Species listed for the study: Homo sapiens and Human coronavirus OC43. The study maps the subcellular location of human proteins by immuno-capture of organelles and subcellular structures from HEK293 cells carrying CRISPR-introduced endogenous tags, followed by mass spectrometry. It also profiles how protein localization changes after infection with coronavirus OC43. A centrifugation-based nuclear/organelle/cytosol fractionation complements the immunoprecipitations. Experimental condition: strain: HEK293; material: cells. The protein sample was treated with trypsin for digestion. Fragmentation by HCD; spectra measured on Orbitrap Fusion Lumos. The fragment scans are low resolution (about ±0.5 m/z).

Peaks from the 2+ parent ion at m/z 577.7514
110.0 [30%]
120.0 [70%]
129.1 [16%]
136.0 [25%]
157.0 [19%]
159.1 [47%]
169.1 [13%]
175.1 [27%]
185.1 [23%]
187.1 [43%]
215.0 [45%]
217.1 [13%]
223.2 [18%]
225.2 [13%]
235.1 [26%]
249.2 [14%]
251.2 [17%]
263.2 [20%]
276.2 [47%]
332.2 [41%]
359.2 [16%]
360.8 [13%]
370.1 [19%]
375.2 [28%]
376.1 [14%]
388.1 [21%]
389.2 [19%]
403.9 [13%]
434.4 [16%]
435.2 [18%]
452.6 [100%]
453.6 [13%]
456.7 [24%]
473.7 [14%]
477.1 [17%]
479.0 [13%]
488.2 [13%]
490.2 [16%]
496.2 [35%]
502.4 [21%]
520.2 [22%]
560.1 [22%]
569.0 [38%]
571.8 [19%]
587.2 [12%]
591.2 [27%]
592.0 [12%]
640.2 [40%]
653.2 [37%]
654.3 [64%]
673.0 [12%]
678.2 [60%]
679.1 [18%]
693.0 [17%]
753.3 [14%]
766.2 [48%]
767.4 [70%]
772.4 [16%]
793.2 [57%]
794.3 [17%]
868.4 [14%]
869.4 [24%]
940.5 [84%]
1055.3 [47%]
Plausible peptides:
  VDFDSAEDTR (confident, 99%)
Mods: none
Formula: C47H71N13O21
Calculated monoisotopic mass: 1153.4887 Da
Precursor error: -0.4 ppm
Explained intensity: 36%
Source protein: DENN domain-containing protein 4C (DENND4C, Q5VZ89)
Protein positions: 664-673
Precursor neutral mass: 1153.488 Da
Fragment ions:
y8	940.5
Imm-F	120.0
y6	678.2
y7	793.2
y2	276.2
y9	1055.3
b2	215.0
a2	187.1
prec-H2O++	569.0
y1	175.1
y5	591.2
y4	520.2
y1-H2O	157.0
y6 M+1	679.1
y7 M+1	794.3
b4	477.1
y5 M+1	592.0